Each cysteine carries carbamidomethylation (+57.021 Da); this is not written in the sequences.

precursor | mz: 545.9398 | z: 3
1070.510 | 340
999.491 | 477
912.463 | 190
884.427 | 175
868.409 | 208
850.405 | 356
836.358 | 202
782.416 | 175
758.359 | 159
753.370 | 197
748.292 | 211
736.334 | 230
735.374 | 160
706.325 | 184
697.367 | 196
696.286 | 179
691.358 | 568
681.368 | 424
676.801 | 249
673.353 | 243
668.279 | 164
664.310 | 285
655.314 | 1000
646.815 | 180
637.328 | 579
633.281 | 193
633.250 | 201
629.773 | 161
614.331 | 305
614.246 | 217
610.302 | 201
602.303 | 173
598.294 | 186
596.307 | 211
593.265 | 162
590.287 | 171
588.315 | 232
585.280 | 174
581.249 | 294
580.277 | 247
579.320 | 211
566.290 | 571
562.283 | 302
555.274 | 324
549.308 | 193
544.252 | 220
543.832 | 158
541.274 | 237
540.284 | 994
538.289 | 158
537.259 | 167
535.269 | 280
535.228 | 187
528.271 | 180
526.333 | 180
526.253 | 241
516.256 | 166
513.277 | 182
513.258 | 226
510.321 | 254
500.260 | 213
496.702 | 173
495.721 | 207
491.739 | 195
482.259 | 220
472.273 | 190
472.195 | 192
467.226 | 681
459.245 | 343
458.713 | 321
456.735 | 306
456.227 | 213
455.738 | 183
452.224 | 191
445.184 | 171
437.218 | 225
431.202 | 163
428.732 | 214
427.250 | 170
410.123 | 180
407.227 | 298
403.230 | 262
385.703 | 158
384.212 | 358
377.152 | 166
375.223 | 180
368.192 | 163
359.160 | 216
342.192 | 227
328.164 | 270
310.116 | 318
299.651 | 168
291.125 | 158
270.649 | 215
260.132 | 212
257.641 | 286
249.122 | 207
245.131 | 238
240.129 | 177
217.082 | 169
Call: HSEIVASGSLDHEVR
Reliability: confident
Modifications: none; Formula: C68H110N22O25; Calculated mass: 1634.8012 Da; Precursor error: -2.2 ppm; Matched intensity: 27%; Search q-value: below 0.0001; Order taken from the database: H1-I4, G8-S9, E13-R15
Fragment annotation:
655.314: y5
540.284: y4
467.226: b4
637.328: b6
566.290: b5
999.491: y9
850.405: b9-H2O
1070.510: y10
456.735: y8²⁺
328.164: y5²⁺
403.230: y3
270.649: y4²⁺
868.409: b9
697.367: y13-H2O²⁺
491.739: y9-NH3²⁺
912.463: y8

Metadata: Sampled organism(s): Arabidopsis thaliana. Sample details: extract: IgG bead affinity purification, in-gel tryptic digest. Protease used: trypsin. Acquired on maXis.